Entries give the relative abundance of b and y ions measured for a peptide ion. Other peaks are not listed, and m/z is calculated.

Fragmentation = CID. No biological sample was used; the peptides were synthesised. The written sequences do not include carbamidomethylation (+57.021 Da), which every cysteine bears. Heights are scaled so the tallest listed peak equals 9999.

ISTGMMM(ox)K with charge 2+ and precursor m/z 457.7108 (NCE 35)
147.11   317 = y1 / 201.12   2976 = b2 / 294.15   461 = y2 /
302.17   106 = b3 / 357.65   2007 = y6++ / 359.19   235 = b4 /
401.17   8857 = y7++ / 425.19   2071 = y3 / 490.23   266 = b5 /
556.23   694 = y4 / 613.25   2424 = y5 / 621.27   134 = b6 /
714.30   9999 = y6 / 768.31   526 = b7 / 801.33   3215 = y7

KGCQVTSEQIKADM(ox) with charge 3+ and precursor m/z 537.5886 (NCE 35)
166.05   664 = y1 / 186.12   29 = b2 / 281.08   460 = y2 /
287.14   292 = b5++ / 297.15   291 = y5++ / 337.67   1634 = b6++ /
346.15   342 = b3 / 352.12   2201 = y3 / 361.18   1153 = y6++ /
381.18   150 = b7++ / 425.70   521 = y7++ / 445.71   2181 = b8++ /
469.22   1149 = y8++ / 474.21   3720 = b4 / 480.21   6230 = y4 /
509.73   3874 = b9++ / 519.74   3037 = y9++ / 566.28   3298 = b10++ /
569.28   247 = y10++ / 573.28   2146 = b5 / 593.30   5693 = y5 /
630.32   1102 = b11++ / 633.31   238 = y11++ / 665.84   2422 = b12++ /
674.33   3894 = b6 / 713.32   524 = y12++ / 721.35   4309 = y6 /
723.36   9999 = b13++ / 741.83   1317 = y13++ / 761.36   1538 = b7 /
850.40   519 = y7 / 890.40   1310 = b8 / 937.43   693 = y8 /
1018.46   884 = b9 / 1038.48   145 = y9 / 1131.55   279 = b10 /
1137.55   2 = y10 / 1265.60   2 = y11

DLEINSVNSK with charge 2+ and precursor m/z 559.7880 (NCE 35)
229.12   3974 = b2 / 234.14   595 = y2 / 324.67   129 = y6++ /
348.19   2563 = y3 / 358.16   6059 = b3 / 381.21   26 = y7++ /
445.73   1511 = y8++ / 447.26   1283 = y4 / 471.24   4050 = b4 /
502.27   237 = y9++ / 534.29   2771 = y5 / 585.29   1070 = b5 /
648.33   9999 = y6 / 672.32   743 = b6 / 761.42   9320 = y7 /
771.39   925 = b7 / 885.43   632 = b8 / 890.46   7865 = y8 /
972.46   276 = b9 / 1003.54   2 = y9

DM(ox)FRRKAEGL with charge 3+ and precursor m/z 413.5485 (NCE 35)
132.10   1806 = y1 / 189.12   1866 = y2 / 259.15   8 = y5++ /
263.07   411 = b2 / 283.62   115 = b4++ / 318.17   138 = y3 /
337.20   683 = y6++ / 361.67   399 = b5++ / 389.20   74 = y4 /
415.25   18 = y7++ / 425.72   424 = b6++ / 461.24   939 = b7++ /
488.79   2228 = y8++ / 517.30   1788 = y5 / 525.76   7299 = b8++ /
554.27   9999 = b9++ / 562.31   212 = y9++ / 566.24   164 = b4 /
722.34   27 = b5 / 829.50   17 = y7

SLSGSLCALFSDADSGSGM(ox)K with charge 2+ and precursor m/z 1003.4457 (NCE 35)
288.16   27 = b3 / 294.15   11 = y2 / 345.18   93 = b4 /
351.17   297 = y3 / 432.21   145 = b5 / 438.20   258 = y4 /
495.22   582 = y5 / 545.29   380 = b6 / 559.23   132 = y11++ /
582.26   1698 = y6 / 615.77   92 = y12++ / 651.29   149 = y13++ /
697.28   1637 = y7 / 705.32   410 = b7 / 731.30   237 = y14++ /
768.32   1631 = y8 / 776.36   699 = b8 / 787.84   191 = y15++ /
831.36   146 = y16++ / 859.87   976 = y17++ / 883.35   3174 = y9 /
889.44   1499 = b9 / 903.39   3349 = y18++ / 970.38   9530 = y10 /
1036.51   1511 = b10 / 1117.45   9999 = y11 / 1123.55   732 = b11 /
1230.53   3706 = y12 / 1238.57   781 = b12 / 1301.57   2981 = y13 /
1309.61   525 = b13 / 1424.64   1341 = b14 / 1461.60   3164 = y14 /
1511.67   475 = b15 / 1568.69   263 = b16 / 1574.68   711 = y15 /
1655.72   314 = b17 / 1661.71   141 = y16 / 1712.74   115 = b18 /
1718.74   141 = y17 / 1805.77   46 = y18 / 1859.78   295 = b19

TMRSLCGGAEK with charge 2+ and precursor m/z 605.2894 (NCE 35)
231.12   76 = y5++ / 233.10   231 = b2 / 276.16   982 = y2 /
295.16   36 = b5++ / 311.14   138 = y6++ / 347.19   700 = y3 /
367.68   118 = y7++ / 375.18   116 = b6++ / 389.20   1128 = b3 /
403.69   86 = b7++ / 404.21   711 = y4 / 411.19   63 = y8++ /
432.20   473 = b8++ / 461.24   2438 = y5 / 467.72   606 = b9++ /
476.23   579 = b4 / 489.25   913 = y9++ / 532.24   603 = b10++ /
554.77   762 = y10++ / 589.31   2304 = b5 / 621.27   1631 = y6 /
734.35   654 = y7 / 749.34   2298 = b6 / 806.36   1100 = b7 /
821.38   2418 = y8 / 863.39   1836 = b8 / 934.42   5859 = b9 /
977.48   468 = y9 / 1063.47   9999 = b10 / 1108.52   30 = y10

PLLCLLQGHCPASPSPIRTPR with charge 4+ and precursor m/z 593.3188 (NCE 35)
175.12   139 = y1 / 187.11   31 = y3++ / 211.14   3405 = b2 /
247.16   112 = y6+++ / 265.16   31 = y4++ / 272.17   375 = y2 /
276.17   99 = y7+++ / 321.71   20 = y5++ / 324.23   1792 = b3 /
337.53   109 = y9+++ / 370.23   420 = y6++ / 373.22   375 = y3 /
393.56   1150 = y11+++ / 413.75   92 = y7++ / 446.90   1407 = y12+++ /
462.27   2057 = y8++ / 484.26   1351 = b4 / 492.59   1578 = y13+++ /
505.79   2245 = y9++ / 511.60   3137 = y14+++ / 516.79   3335 = b9++ /
529.32   1016 = y4 / 541.31   1553 = y10++ / 554.28   1999 = y15+++ /
589.84   7 = y11++ / 596.80   15 = b10++ / 597.34   476 = b5 /
629.67   2413 = y17+++ / 642.40   138 = y5 / 645.33   51 = b11++ /
666.69   185 = b18+++ / 669.85   9945 = y12++ / 680.85   523 = b12++ /
700.37   241 = b19+++ / 710.43   1715 = b6 / 724.36   566 = b13++ /
732.72   110 = b20+++ / 738.38   2069 = y13++ / 739.46   1141 = y6 /
758.41   9999 = y20+++ / 766.89   6752 = y14++ / 816.41   341 = b15++ /
826.49   219 = y7 / 830.92   4812 = y15++ / 838.49   980 = b7 /
887.46   2812 = y16++ / 895.51   698 = b8 / 923.54   272 = y8 /
944.00   1693 = y17++ / 999.52   31 = b18++ / 1010.57   63 = y9 /
1024.02   552 = y18++ / 1032.57   628 = b9 / 1050.05   34 = b19++ /
1080.56   14 = y19++ / 1081.61   54 = y10 / 1098.57   9 = b20++ /
1137.10   19 = y20++ / 1178.66   14 = y11 / 1192.60   92 = b10 /
1360.69   13 = b12

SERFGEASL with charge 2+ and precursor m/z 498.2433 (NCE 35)
217.08   463 = b2 / 219.13   3471 = y2 / 289.14   11 = b5++ /
290.17   1078 = y3 / 353.66   114 = b6++ / 373.18   1881 = b3 /
389.18   644 = b7++ / 390.21   21 = y7++ / 419.21   1628 = y4 /
432.70   9999 = b8++ / 454.73   66 = y8++ / 476.24   440 = y5 /
520.25   669 = b4 / 577.27   555 = b5 / 623.30   1439 = y6 /
706.32   3589 = b6 / 777.35   7065 = b7 / 779.40   1545 = y7 /
864.38   4809 = b8